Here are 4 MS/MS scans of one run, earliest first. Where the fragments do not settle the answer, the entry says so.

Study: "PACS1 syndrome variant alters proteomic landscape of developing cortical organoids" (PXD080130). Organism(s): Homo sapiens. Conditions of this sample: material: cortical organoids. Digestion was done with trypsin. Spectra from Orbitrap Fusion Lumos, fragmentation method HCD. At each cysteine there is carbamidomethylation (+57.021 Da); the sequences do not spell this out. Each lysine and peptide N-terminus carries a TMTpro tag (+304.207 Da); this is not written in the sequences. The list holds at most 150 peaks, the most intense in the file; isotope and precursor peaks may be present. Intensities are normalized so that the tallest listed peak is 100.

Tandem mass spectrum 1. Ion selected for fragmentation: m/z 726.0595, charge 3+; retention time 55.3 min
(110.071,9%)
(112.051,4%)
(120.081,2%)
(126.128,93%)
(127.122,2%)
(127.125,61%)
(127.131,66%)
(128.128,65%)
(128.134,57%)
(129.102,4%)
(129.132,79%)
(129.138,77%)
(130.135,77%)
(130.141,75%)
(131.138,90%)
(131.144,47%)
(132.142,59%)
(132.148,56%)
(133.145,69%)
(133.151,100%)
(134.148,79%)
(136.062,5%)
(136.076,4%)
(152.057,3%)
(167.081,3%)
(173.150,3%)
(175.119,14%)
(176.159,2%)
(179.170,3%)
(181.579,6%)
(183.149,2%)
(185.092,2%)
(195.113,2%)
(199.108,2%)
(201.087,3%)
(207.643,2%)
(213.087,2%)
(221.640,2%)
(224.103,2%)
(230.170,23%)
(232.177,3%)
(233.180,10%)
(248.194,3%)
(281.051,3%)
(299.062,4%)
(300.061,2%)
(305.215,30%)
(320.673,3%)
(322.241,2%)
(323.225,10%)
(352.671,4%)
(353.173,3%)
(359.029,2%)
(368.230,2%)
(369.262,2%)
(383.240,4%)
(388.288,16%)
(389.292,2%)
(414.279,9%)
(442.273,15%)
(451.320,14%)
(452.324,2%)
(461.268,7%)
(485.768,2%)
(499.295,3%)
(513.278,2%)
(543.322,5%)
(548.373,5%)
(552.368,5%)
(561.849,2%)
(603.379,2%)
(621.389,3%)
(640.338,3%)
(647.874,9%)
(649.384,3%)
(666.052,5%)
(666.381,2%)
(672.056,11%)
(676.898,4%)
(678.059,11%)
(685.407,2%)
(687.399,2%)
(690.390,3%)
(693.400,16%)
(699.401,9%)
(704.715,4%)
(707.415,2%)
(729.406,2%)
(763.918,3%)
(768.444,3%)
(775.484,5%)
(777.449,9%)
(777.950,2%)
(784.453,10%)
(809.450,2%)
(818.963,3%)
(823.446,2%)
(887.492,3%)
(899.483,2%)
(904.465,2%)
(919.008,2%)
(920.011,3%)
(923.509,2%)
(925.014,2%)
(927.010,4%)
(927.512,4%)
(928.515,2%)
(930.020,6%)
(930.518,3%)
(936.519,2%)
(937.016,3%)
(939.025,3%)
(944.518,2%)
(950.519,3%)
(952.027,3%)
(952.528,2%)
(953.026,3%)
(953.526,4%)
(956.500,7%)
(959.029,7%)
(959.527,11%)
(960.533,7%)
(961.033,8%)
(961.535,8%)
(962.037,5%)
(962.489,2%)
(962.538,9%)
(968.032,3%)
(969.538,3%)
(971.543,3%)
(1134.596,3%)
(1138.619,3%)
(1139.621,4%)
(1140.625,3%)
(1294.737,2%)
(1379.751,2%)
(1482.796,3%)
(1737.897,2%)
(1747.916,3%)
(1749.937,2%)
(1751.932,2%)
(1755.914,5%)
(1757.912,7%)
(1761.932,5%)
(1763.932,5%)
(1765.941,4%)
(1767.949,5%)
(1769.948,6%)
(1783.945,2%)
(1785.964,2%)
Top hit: HTFKGDYS(ph)TK, probability 99%
Ions assigned: 110.071 = imm H; 120.081 = imm F; 126.128 = reporter ion; 127.122 = reporter ion; 127.125 = reporter ion; 127.131 = reporter ion; 128.128 = reporter ion; 128.134 = reporter ion; 129.132 = reporter ion; 129.138 = reporter ion; 130.135 = reporter ion; 130.141 = reporter ion; 131.138 = reporter ion; 131.144 = reporter ion; 132.142 = reporter ion; 132.148 = reporter ion; 133.145 = reporter ion; 133.151 = reporter ion; 134.148 = reporter ion; 136.076 = imm Y; 221.640 = b1^2; 305.215 = intact tag; 414.279 = a1; 442.273 = b1; 451.320 = y1; 452.324 = y1 13C; 543.322 = b2; 552.368 = y2; 561.849 = b4^2; 621.389 = y3-H3PO4; 647.874 = b6^2; 690.390 = b3; 693.400 = prec-H3PO4^3; 729.406 = b7^2; 763.918 = b8-H3PO4^2; 768.444 = y8-H3PO4^2; 784.453 = y4-H3PO4; 818.963 = y9-H3PO4^2; 899.483 = y5-H3PO4; 956.500 = y6-H3PO4; 1294.737 = b6

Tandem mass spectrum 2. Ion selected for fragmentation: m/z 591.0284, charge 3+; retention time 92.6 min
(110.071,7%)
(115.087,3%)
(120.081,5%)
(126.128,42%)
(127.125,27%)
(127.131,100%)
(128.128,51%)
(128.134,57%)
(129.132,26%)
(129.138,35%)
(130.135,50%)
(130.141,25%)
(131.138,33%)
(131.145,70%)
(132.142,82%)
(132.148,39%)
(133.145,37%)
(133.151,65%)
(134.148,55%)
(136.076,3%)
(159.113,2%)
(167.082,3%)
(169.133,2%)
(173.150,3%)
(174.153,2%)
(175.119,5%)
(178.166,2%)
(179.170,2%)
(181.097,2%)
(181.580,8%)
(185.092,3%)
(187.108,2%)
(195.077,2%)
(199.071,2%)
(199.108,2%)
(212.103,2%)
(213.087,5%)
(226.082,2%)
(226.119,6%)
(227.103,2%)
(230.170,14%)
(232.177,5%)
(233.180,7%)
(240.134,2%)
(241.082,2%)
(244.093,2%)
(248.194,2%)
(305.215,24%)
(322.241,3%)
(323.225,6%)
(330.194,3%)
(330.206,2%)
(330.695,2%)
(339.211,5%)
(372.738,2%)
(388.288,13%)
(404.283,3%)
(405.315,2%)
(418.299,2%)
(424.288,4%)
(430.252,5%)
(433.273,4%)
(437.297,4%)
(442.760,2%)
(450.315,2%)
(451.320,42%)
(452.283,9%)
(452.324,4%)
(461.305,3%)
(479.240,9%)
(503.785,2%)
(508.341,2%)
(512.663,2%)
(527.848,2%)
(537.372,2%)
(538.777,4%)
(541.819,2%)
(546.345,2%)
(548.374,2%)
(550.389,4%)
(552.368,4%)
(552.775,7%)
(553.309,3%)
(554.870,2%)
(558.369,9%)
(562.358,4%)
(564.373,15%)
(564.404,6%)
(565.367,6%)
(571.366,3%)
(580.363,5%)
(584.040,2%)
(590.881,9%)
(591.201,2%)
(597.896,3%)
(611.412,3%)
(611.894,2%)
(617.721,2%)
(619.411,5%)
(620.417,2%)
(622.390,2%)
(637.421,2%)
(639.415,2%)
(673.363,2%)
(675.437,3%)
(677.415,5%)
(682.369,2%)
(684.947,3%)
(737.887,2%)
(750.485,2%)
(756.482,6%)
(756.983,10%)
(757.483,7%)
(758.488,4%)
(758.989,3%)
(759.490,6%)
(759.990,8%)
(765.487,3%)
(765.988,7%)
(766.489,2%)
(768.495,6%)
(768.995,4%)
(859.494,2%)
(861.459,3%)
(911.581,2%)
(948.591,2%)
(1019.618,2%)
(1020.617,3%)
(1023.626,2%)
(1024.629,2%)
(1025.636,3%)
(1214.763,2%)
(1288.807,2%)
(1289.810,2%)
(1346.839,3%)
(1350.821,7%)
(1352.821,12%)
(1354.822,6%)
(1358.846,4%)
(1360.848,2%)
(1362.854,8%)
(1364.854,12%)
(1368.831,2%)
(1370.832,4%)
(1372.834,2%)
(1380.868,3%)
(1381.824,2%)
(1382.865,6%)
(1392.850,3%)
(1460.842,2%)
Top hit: FLGKS(ph)VK, probability 99%
Ions assigned: 120.081 = imm F; 126.128 = reporter ion; 127.125 = reporter ion; 127.131 = reporter ion; 128.128 = reporter ion; 128.134 = reporter ion; 129.132 = reporter ion; 129.138 = reporter ion; 130.135 = reporter ion; 130.141 = reporter ion; 131.138 = reporter ion; 131.145 = reporter ion; 132.142 = reporter ion; 132.148 = reporter ion; 133.145 = reporter ion; 133.151 = reporter ion; 134.148 = reporter ion; 305.215 = intact tag; 424.288 = a1; 451.320 = y1; 452.283 = b1; 452.324 = y1 13C; 527.848 = b4^2; 537.372 = a2; 550.389 = y2; 554.870 = y5-H3PO4^2; 558.369 = prec-H3PO4^3; 562.358 = b5-H3PO4^2; 565.367 = b2; 611.412 = y6-H3PO4^2; 611.894 = b6-H3PO4^2; 619.411 = y3-H3PO4; 620.417 = y3-H3PO4 13C; 622.390 = b3

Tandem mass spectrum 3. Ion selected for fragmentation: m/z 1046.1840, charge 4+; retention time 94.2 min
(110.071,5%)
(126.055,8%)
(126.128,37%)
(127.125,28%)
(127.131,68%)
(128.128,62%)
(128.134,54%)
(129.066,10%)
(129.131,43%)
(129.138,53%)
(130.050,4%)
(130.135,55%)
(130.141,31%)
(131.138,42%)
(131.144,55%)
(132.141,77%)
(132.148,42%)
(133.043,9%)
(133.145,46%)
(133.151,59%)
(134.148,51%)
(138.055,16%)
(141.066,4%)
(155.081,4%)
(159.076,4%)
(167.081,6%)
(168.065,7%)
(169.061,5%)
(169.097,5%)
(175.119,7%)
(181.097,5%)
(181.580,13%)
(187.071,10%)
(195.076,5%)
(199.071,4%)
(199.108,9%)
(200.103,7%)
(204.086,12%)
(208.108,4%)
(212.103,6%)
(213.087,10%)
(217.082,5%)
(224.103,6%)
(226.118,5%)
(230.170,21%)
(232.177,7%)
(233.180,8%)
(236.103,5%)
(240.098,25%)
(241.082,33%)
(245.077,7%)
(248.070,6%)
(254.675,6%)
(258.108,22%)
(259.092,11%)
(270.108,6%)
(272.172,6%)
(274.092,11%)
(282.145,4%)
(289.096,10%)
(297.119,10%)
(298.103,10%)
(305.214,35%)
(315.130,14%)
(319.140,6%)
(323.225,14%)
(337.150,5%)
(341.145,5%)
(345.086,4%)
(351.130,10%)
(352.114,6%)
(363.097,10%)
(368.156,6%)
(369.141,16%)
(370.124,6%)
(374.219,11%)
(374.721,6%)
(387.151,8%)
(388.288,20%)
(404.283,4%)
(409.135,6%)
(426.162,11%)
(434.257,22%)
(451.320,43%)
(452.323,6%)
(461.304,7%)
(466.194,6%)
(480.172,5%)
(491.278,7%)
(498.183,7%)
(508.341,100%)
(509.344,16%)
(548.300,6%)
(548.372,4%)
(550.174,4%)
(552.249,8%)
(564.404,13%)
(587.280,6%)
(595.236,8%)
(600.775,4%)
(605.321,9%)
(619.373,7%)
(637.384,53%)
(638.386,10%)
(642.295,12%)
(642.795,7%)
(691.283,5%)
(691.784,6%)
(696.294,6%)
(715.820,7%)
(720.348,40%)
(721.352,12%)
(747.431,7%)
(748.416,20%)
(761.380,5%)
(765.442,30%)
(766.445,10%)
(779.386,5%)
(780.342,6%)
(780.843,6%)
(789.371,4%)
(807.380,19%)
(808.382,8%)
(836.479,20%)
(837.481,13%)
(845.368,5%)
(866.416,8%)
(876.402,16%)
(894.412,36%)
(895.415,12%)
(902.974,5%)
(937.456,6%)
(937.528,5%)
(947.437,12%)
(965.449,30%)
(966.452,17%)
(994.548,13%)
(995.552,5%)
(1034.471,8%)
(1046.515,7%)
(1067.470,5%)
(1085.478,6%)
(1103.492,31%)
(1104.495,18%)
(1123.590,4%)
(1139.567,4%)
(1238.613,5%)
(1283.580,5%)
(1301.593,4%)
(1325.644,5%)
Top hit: EGGGDSSAS(ph)S(ph)PTEEEQEQGEIGACSDEGTAQEGK, probability 65%; else EGGGDSSASS(ph)PT(ph)EEEQEQGEIGACSDEGTAQEGK, probability 25%; else EGGGDSSASS(ph)PTEEEQEQGEIGACS(ph)DEGTAQEGK, probability 5%
Localization is not certain.
Ions assigned for the leading candidate: 126.128 = reporter ion; 127.125 = reporter ion; 127.131 = reporter ion; 128.128 = reporter ion; 128.134 = reporter ion; 129.066 = internal-GA; 129.131 = reporter ion; 129.138 = reporter ion; 130.135 = reporter ion; 130.141 = reporter ion; 131.138 = reporter ion; 131.144 = reporter ion; 132.141 = reporter ion; 132.148 = reporter ion; 133.043 = imm C(cam); 133.145 = reporter ion; 133.151 = reporter ion; 134.148 = reporter ion; 141.066 = internal-SA-H2O; 159.076 = internal-SA; 169.061 = internal-GE-H2O; 181.097 = internal-PT-H2O; 187.071 = internal-GE; 199.108 = internal-PT; 200.103 = internal-AQ; 217.082 = internal-DE-CO; 240.098 = internal-EQ-H2O; 241.082 = internal-EE-H2O; 245.077 = internal-DE; 248.070 = internal-CS; 254.675 = y2^2; 258.108 = internal-EQ; 259.092 = internal-EE; 289.096 = internal-GAC; 297.119 = internal-EQG-H2O; 305.214 = intact tag; 315.130 = internal-EQG; 345.086 = internal-CSD-H2O; 363.097 = internal-CSD; 369.141 = internal-EEQ-H2O; 374.219 = y4-H2O^2; 374.721 = y4-H2O^2 13C; 387.151 = internal-EEQ; 434.257 = b1; 451.320 = y1; 452.323 = y1 13C; 491.278 = b2; 508.341 = y2; 509.344 = y2 13C; 548.300 = b3; 605.321 = b4; 619.373 = y3-H2O; 637.384 = y3; 638.386 = y3 13C; 720.348 = b5; 721.352 = b5 13C; 747.431 = y4-H2O; 748.416 = y4-NH3; 765.442 = y4; 766.445 = y4 13C; 779.386 = a6; 789.371 = b6-H2O; 807.380 = b6; 808.382 = b6 13C; 836.479 = y5; 837.481 = y5 13C; 866.416 = a7; 876.402 = b7-H2O; 894.412 = b7; 895.415 = b7 13C; 937.456 = a8; 937.528 = y6; 947.437 = b8-H2O; 965.449 = b8; 966.452 = b8 13C; 994.548 = y7; 995.552 = y7 13C; 1034.471 = b9-H3PO4; 1123.590 = y8; 1238.613 = y9; 1325.644 = y10

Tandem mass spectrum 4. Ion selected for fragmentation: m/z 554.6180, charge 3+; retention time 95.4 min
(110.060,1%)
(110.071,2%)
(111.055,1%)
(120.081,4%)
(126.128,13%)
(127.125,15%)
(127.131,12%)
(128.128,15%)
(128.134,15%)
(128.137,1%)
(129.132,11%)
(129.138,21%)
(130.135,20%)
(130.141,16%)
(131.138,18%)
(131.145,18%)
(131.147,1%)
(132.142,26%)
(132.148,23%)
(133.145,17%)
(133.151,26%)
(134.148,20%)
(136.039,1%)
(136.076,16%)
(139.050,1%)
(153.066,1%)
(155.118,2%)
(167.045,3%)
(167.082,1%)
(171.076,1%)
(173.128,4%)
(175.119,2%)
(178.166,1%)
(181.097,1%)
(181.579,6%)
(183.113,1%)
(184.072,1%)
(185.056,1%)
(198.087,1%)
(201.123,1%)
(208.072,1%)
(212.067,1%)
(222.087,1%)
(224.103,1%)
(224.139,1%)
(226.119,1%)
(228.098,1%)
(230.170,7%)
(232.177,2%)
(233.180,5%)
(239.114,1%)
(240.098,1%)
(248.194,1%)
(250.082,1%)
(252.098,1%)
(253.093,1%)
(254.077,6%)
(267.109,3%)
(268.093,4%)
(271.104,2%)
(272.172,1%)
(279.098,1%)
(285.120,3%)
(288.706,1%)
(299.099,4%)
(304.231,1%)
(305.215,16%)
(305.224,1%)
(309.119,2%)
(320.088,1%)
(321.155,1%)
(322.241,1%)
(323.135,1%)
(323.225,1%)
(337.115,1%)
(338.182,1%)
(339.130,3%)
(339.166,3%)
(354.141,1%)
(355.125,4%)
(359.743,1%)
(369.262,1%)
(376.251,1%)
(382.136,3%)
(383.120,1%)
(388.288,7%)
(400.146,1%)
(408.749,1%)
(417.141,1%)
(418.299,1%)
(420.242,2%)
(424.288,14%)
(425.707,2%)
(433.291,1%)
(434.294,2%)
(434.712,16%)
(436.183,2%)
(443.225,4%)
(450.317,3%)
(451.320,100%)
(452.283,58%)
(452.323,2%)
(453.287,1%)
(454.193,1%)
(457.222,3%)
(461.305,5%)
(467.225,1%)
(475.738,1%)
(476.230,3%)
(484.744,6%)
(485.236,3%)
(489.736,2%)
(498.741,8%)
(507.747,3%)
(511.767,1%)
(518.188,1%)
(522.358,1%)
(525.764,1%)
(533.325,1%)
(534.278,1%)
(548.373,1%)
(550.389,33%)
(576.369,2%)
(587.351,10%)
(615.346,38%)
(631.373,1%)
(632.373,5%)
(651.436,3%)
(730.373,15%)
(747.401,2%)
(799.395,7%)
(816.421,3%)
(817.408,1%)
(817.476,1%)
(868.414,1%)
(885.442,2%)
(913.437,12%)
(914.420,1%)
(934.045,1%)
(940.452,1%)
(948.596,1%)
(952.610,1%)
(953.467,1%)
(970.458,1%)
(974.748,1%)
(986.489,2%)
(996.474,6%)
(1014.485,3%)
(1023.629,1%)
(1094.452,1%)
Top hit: FYDS(ph)NTVK, probability 98%
Ions assigned: 120.081 = imm F; 126.128 = reporter ion; 127.125 = reporter ion; 127.131 = reporter ion; 128.128 = reporter ion; 128.134 = reporter ion; 128.137 = reporter ion; 129.132 = reporter ion; 129.138 = reporter ion; 130.135 = reporter ion; 130.141 = reporter ion; 131.138 = reporter ion; 131.145 = reporter ion; 131.147 = reporter ion; 132.142 = reporter ion; 132.148 = reporter ion; 133.145 = reporter ion; 133.151 = reporter ion; 134.148 = reporter ion; 136.076 = imm Y; 173.128 = internal-TV-CO; 183.113 = internal-TV-H2O; 201.123 = internal-TV; 279.098 = internal-YD; 305.215 = intact tag; 424.288 = a1; 434.294 = y1-NH3; 451.320 = y1; 452.283 = b1; 452.323 = y1 13C; 453.287 = b1 13C; 550.389 = y2; 587.351 = a2; 615.346 = b2; 651.436 = y3; 730.373 = b3; 799.395 = b4-H3PO4; 913.437 = b5-H3PO4; 1014.485 = b6-H3PO4; 1094.452 = b6-H2O